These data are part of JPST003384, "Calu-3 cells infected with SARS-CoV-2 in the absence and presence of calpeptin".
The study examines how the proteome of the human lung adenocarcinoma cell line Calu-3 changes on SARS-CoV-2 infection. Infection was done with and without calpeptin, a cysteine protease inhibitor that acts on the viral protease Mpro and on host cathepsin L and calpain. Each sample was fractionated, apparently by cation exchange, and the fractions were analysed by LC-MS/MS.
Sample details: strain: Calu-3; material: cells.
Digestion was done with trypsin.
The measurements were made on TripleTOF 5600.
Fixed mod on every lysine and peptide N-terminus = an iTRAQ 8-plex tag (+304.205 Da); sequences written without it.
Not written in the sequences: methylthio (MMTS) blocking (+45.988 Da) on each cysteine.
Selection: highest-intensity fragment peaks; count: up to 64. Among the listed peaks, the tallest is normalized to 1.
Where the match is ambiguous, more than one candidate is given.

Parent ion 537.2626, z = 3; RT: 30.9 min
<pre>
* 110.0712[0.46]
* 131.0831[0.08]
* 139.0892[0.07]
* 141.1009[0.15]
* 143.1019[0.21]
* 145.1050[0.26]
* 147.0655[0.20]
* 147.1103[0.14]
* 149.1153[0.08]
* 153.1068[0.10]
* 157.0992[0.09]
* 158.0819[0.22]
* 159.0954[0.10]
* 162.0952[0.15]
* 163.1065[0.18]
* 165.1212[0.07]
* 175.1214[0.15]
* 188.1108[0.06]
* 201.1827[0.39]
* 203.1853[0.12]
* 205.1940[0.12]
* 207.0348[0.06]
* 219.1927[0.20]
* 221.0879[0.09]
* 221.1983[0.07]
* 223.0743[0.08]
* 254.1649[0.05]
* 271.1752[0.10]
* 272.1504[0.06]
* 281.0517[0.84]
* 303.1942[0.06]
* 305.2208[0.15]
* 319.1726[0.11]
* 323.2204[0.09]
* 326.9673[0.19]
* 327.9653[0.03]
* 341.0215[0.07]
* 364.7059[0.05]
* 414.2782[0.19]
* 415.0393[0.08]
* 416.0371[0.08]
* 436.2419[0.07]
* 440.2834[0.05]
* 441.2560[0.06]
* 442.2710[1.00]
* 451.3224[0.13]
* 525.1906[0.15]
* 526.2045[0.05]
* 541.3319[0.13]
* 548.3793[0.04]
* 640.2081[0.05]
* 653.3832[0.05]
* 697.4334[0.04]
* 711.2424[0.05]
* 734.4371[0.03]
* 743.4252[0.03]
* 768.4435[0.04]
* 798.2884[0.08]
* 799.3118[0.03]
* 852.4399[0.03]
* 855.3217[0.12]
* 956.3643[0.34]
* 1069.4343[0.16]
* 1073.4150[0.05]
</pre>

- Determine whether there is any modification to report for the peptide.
  No.

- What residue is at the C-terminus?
  Arginine (R)

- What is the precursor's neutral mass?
  M = (m/z − 1.00728) × 3 = 1608.766 Da.

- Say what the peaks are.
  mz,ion
110.0712,imm. H
175.1214,y_1
271.1752,b_2^2
414.2782,a_1
441.2560,b_6-18^2
442.2710,b_1
525.1906,y_4
541.3319,b_2
640.2081,y_5
711.2424,y_6
798.2884,y_7
855.3217,y_8
956.3643,y_9
1069.4343,y_10

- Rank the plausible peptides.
  HVLTGSADNSCR, 99%

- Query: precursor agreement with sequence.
  Against the calculated m/z of 537.2624, the error is +0.3 ppm.

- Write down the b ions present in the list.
  b1 and b2.

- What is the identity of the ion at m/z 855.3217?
  It is y_8 at m/z 855.3217: the last 8 residues (GSADNSCR), charge 1+.